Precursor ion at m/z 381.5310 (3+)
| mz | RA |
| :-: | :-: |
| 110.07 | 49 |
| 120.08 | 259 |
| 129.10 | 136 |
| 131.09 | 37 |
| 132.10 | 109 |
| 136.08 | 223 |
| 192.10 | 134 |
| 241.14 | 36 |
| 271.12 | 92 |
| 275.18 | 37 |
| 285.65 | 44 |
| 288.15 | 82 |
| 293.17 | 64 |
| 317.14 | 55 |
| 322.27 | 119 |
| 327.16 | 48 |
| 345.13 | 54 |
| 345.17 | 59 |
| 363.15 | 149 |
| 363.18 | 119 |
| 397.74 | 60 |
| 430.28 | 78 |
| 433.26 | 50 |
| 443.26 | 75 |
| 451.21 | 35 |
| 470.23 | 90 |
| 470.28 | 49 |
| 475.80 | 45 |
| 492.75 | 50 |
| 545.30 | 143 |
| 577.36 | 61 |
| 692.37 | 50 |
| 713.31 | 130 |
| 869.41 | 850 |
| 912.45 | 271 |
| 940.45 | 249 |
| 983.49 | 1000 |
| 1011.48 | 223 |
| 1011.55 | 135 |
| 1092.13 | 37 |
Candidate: MRYFDRAAL
Assignment confidence: high
Theoretical neutral mass: 1141.5702 Da | Precursor error: +0.8 ppm | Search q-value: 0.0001 | Protein: WD repeat-containing protein 11 (WDR11, Q9BZH6) | Order not fixed by the main ion series: M1-R2
Peaks accounted for: {"120.08": "imm F", "132.10": "y1", "136.08": "imm Y", "271.12": "b2-NH3", "288.15": "b2", "430.28": "y4", "451.21": "b3", "545.30": "y5", "692.37": "y6", "713.31": "b5", "869.41": "b6", "912.45": "a7", "940.45": "b7", "983.49": "a8", "1011.48": "b8"}

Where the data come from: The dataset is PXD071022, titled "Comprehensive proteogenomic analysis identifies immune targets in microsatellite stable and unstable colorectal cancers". Organism(s): Homo sapiens. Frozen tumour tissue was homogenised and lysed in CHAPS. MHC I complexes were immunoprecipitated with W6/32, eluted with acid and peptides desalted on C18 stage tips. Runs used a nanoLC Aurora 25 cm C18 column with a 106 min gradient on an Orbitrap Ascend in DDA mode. Conditions of this sample: material: primary tumor tissue (colon); clinical group: colorectal adenocarcinoma; extract: HLA class I peptides (W6/32 immunoprecipitation). Measurement was carried out with no protease digestion. Source instrument: Orbitrap Ascend.